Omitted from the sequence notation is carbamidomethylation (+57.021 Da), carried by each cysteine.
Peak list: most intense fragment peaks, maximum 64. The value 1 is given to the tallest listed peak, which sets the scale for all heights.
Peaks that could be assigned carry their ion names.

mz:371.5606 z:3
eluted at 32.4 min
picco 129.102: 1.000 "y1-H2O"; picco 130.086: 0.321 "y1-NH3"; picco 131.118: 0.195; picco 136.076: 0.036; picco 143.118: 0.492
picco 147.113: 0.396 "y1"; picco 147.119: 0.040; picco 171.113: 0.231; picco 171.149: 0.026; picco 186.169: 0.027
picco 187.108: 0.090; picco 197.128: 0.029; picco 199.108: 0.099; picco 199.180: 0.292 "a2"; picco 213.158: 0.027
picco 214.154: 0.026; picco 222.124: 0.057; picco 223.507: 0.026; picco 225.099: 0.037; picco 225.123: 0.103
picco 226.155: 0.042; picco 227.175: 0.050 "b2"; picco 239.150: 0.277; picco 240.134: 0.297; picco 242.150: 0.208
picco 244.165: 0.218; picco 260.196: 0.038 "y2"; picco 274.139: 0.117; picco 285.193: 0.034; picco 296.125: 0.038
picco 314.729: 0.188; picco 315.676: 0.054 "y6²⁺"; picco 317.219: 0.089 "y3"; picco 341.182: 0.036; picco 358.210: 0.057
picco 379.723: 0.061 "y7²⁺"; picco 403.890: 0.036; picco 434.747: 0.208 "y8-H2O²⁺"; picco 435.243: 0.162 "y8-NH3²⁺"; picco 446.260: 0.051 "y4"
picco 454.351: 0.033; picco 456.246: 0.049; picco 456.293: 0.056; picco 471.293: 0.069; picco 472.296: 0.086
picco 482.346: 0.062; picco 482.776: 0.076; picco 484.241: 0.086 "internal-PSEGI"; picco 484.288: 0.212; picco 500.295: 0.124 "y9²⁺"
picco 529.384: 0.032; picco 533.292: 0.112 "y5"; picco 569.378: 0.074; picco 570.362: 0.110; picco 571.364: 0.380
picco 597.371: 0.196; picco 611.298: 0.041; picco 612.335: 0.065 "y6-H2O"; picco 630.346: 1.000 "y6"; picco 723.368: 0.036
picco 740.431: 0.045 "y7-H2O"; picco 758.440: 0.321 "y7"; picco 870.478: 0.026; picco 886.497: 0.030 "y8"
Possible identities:
1. ILQKPSEGIK | 99%
Mods: none | Formula: C50H89N13O15 | Calculated mass: 1111.6601 Da | Error: -0.1 ppm | Matched intensity: 49% | Backbone bonds with an ion: 9 of 9 | Source protein: BRCA2-interacting transcriptional repressor EMSY (LOC113493186, A0A7E5VEX5) | Residues: 421-430 | Protein's organism: Trichoplusia ni

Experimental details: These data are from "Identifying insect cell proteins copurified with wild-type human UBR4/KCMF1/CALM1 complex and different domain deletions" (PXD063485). Sample origin: Trichoplusia ni. The sample: strain: High Five cells; material: purified recombinant human UBR4/KCMF1/CALM1 complex with copurified insect proteins; extract: HisTrap affinity and size-exclusion purification. Protease: trypsin. The spectra come from Orbitrap Exploris 480, and fragmentation was by HCD.